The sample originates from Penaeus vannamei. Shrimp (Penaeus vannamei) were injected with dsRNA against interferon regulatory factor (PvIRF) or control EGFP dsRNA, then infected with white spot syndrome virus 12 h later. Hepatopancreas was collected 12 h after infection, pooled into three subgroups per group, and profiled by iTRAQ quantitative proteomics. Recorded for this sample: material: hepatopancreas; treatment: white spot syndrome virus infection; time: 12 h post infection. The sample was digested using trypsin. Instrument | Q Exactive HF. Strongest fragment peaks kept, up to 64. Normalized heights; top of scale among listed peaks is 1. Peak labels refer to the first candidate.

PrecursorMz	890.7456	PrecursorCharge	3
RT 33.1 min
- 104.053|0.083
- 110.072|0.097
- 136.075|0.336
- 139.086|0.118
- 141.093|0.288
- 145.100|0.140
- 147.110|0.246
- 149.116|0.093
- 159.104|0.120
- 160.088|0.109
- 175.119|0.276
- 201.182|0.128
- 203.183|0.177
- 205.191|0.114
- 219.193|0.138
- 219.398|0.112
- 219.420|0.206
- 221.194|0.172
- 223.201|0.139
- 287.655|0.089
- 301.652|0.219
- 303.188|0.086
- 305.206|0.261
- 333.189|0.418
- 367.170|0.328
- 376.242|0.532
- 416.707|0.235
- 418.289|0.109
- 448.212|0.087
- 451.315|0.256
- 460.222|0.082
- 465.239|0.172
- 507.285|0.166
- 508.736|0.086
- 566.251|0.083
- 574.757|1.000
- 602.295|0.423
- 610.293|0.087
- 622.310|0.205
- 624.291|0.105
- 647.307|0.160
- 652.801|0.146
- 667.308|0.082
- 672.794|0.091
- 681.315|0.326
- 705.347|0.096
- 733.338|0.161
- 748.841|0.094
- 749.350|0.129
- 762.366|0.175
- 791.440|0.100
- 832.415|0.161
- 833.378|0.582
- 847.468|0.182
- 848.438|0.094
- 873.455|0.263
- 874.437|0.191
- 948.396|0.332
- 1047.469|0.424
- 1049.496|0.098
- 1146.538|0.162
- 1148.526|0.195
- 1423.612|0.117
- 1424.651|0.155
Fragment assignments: 175.12 -> y1 | 333.19 -> y3 | 448.21 -> y4 | 647.31 -> y6 | 833.38 -> y8 | 948.40 -> y9 | 1047.47 -> y10 | 1146.54 -> y11 | 465.24 -> b1 | 602.30 -> b2 | 301.65 -> b2^2 | 733.34 -> b3 | 367.17 -> b3^2 | 832.42 -> b4 | 416.71 -> b4^2 | 460.22 -> b5^2 | 1148.53 -> b7 | 574.76 -> b7^2 | 624.29 -> b8^2 | 652.80 -> b9^2 | 681.32 -> b10^2 | 508.74 -> b6-17^2 | 566.25 -> b7-17^2 | 672.79 -> b10-17^2 | 705.35 -> a3 | 104.05 -> immonium M | 110.07 -> immonium H | 136.08 -> immonium Y
Leading candidate: [+304.2054]-C[+57.0215]HMVSNDVGGYVVDGEAQDTGR
Conf.: confident
Modifications: an iTRAQ 8-plex tag on the N-terminus and carbamidomethylation on C1
Formula: C102[13C]7H172N33[15N]O40S2
Monoisotopic mass: 2669.2117 Da
Error: +1.2 ppm
Bonds covered: 17 of 21
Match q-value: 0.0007
Neutral mass: 2669.215 Da